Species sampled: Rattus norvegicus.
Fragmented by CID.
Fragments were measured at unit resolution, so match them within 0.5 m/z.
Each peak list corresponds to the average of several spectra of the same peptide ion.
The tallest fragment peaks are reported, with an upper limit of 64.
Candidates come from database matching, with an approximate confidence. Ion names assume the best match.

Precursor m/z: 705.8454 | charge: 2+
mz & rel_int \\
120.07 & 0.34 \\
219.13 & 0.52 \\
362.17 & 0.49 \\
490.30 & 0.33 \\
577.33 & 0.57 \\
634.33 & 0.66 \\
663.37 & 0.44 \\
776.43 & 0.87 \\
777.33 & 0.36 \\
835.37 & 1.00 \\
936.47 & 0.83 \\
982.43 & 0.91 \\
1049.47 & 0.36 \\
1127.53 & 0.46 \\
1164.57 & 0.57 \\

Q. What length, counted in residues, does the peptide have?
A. 13 amino acid residues.

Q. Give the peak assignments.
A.
* 490.30 = y4
* 577.33 = y5 +S
* 634.33 = y6 +G
* 776.43 = y8 +AA
* 936.47 = y9 +C[Carbamidomethyl]
* 1049.47 = y10 +L
* 1164.57 = y11 +D
* 362.17 = b3 +FVD
* 219.13 = a2

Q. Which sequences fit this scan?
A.
1. FVDLC[Carbamidomethyl]AAGSPFAR (firm)

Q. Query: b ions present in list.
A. b3.

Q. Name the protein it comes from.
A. Voltage-dependent N-type calcium channel subunit alpha-1B (Cacna1b, Q02294), residues 439 to 451.

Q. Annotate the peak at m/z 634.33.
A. Ion y6 is the peak at m/z 634.33: the last 6 residues (GSPFAR), charge 1+.